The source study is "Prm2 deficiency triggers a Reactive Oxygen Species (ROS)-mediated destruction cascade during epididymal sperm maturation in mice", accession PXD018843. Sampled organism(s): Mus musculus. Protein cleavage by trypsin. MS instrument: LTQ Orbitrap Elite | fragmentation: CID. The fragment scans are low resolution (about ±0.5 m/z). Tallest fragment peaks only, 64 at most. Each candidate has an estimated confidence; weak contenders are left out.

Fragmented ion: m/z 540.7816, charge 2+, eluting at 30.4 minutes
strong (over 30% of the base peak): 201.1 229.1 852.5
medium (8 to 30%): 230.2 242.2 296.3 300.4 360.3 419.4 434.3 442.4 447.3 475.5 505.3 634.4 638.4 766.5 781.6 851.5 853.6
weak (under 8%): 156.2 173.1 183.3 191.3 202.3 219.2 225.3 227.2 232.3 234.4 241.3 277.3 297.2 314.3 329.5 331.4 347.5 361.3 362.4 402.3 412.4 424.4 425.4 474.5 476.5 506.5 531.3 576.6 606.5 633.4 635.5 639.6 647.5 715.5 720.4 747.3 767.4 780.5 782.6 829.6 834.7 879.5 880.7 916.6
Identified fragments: 234.4 = y2, 434.3 = y4, 505.3 = y5, 634.4 = y6, 781.6 = y7, 852.5 = y8, 229.1 = b2, 300.4 = b3, 447.3 = b4, 916.6 = b9-H2O, 201.1 = a2, 419.4 = a4, 506.5 = y5 isotope, 635.5 = y6 isotope, 782.6 = y7 isotope, 853.6 = y8 isotope
Putative peptide: VEAFQ[+0.9840]ASLSK
Reliability: 99%
Other candidates: none
Calculated monoisotopic mass: 1079.5499 Da; Mass error: -1.1 ppm; Intensity explained: 62%; Bond coverage: 6 of 9; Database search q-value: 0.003; Protein: Phosphoglycerate kinase 2 (Pgk2, P09041); Location: 147-156; Organism: Mus musculus; Order not shown by the fragments: V1-E2, S7-L8, S9-K10